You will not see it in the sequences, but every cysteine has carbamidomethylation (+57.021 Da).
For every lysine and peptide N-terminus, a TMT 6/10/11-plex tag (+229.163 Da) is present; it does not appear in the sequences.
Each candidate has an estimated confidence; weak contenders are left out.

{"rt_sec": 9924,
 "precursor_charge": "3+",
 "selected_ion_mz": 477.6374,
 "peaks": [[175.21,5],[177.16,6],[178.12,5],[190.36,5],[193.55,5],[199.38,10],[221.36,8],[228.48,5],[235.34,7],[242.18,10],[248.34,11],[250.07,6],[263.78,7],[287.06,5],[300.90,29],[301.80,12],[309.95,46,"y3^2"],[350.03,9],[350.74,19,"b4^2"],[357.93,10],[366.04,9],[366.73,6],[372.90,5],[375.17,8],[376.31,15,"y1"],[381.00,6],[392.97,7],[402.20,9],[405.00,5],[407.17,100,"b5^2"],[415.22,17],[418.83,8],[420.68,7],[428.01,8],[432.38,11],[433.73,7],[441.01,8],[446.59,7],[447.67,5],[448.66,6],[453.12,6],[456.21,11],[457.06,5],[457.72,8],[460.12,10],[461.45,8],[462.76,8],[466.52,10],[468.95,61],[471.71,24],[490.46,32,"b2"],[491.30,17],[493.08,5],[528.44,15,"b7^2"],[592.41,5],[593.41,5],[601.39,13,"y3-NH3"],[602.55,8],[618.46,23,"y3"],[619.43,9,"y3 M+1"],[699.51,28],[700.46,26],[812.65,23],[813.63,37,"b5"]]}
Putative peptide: YPLPLIEK
ID confidence: moderate
Also possible: LLGWIQNK via the M+1 peak (very low)
The fragments do not clearly separate these candidates.
Neutral mass: 1429.890 Da

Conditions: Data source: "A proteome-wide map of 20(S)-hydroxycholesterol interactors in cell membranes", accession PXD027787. The sample material stems from Mus musculus. Experimental condition: strain: NIH3T3; material: cell lysate; extract: biotinylated 20(S)-hydroxycholesterol probe pulldown; method: TMT10plex labelling, real-time search. Protease: trypsin. Precursor fragmentation: CID. MS2 resolution: low (0.5 m/z tolerance).